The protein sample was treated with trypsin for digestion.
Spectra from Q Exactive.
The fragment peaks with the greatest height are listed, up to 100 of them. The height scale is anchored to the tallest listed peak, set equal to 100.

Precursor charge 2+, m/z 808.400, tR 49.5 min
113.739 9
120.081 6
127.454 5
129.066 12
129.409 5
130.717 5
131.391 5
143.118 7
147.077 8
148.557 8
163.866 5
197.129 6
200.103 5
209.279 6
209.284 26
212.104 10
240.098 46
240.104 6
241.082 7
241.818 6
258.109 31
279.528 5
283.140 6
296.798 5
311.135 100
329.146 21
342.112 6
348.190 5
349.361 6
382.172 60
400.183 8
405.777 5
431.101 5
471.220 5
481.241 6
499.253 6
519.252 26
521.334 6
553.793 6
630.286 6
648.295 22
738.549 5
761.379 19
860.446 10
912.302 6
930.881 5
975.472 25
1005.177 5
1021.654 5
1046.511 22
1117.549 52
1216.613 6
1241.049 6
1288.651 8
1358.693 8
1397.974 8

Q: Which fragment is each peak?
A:
200.103  QA internal
240.098  b2-H2O+
241.082  b2-NH3+
258.109  b2+
311.135  b3-H2O+
329.146  b3+
348.190  y4+
382.172  b4-H2O+
400.183  b4+
481.241  b5-H2O+
499.253  b5+
519.252  y6+
630.286  y7-H2O+
648.295  y7+
761.379  y8+
860.446  y9+
975.472  y10+
1046.511  y11+
1117.549  y12+
1216.613  y13+
1358.693  y15+

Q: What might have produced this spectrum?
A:
#1 EQAAVAADVIEGNGGSK | 0.99

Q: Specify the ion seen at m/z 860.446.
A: For m/z 860.446, the assignment is y9+: the last 9 residues (VIEGNGGSK), charge 1+.